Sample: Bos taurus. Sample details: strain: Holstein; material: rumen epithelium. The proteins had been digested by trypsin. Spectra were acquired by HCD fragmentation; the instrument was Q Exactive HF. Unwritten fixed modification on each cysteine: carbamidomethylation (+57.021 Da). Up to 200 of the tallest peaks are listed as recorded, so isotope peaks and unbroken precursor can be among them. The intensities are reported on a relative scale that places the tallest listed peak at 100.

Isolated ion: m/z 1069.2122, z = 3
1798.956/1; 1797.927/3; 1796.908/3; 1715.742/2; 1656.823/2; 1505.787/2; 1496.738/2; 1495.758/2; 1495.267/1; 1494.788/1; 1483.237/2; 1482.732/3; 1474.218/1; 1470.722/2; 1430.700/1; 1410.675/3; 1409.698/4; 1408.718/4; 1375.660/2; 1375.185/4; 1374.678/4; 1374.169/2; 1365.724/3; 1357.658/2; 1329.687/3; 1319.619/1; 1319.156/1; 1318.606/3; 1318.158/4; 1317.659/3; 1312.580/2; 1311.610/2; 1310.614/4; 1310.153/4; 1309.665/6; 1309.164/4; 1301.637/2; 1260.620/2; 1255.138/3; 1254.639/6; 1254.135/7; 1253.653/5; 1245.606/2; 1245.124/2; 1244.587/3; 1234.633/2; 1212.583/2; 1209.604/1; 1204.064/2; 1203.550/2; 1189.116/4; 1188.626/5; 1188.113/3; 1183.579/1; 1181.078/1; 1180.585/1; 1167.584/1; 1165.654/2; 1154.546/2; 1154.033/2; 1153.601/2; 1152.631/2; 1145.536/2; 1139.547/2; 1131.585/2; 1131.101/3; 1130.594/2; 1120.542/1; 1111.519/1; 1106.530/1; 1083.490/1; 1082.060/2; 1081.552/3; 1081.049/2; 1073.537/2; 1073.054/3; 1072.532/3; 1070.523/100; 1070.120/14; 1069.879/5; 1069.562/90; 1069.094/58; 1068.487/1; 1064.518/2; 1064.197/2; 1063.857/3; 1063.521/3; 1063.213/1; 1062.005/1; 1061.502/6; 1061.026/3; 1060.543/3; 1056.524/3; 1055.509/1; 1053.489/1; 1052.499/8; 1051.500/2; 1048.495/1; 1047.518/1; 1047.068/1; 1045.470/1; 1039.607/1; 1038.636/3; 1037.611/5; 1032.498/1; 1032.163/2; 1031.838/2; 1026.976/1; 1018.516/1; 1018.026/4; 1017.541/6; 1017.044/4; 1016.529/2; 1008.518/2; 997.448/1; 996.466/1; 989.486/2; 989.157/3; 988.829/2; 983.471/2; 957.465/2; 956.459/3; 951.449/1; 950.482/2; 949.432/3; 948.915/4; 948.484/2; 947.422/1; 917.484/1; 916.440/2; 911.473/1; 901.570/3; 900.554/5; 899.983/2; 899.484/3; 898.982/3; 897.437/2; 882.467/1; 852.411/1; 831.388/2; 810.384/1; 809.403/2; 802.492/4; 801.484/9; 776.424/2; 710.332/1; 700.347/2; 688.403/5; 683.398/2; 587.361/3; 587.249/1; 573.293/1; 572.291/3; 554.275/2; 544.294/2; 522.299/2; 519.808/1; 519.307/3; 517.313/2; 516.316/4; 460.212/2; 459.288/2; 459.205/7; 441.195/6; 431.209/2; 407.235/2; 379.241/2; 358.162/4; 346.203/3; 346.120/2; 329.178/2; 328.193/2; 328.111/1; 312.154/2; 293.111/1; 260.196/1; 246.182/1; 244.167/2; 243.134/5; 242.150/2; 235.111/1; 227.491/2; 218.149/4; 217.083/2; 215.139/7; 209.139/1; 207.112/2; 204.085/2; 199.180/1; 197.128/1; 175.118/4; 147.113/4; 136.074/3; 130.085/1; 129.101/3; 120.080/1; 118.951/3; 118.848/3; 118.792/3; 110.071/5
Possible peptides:
1. IEDTLQMDVQHVSSQESLQHVLTAGLQAK, probability 99%
Chemical formula: C136H225N39O48S
Precursor error: +2.0 ppm
Intensity explained: 27%
Bonds covered: 23 of 28
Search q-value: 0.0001
Protein match: Nesprin-2 (SYNE2, F1MF78)
Taxon: Bos taurus
Measured neutral mass: 3204.615 Da
Residues the ladder does not order: I1-E2, S13-E16, S17-L18
Annotation: y1 +K 147.113, y2 +A 218.149, y3 +Q 346.203, y4 +L 459.288, y5 +G 516.316, y6 +A 587.361, y7 +T 688.403, y8 +L 801.484, y9 +V 900.554, y10 +H 1037.611, y10^2 519.307, y11 +Q 1165.654, y13^2 +SL 683.398, y17^2 898.982, y19^2 +HV 1017.044, y21^2 +VQ 1130.594, y22^2 +D 1188.113, y23^2 +M 1253.653, y24^2 +Q 1317.659, b2 +IE 243.134, b3 +D 358.162, b4 +T 459.205, b5 +L 572.291, b6 +Q 700.347, b7 +M 831.388, b9 +DV 1045.470, b11 +QH 1310.614, b12 +V 1409.698, b25^2 1374.169, b26^2 +L 1430.700, y1-H2O 129.101, y1-NH3 130.085, y3-NH3 329.178, y19-NH3^2 1008.518, y23-NH3^2 1245.124, y24-NH3^2 1309.164, y25-NH3^2 1365.724, b4-H2O 441.195, b5-H2O 554.275, b23-NH3^2 1301.637, a2 215.139, p-H2O^3 1063.213, p-NH3^3 1063.521, internal DT 217.083, internal LQ 242.150, immonium H 110.071, b4+i 460.212, y10^2+i 519.808, b5+i 573.293, y8+i 802.492, y17^2+i 899.484, y17^2+2i 899.983, y19^2+i 1017.541, p-NH3^3+i 1063.857, p-NH3^3+2i 1064.197, y21^2+i 1131.101, y24-NH3^2+i 1309.665, b11+i 1311.610, y24^2+i 1318.158, b25^2+i 1374.678, b25^2+2i 1375.185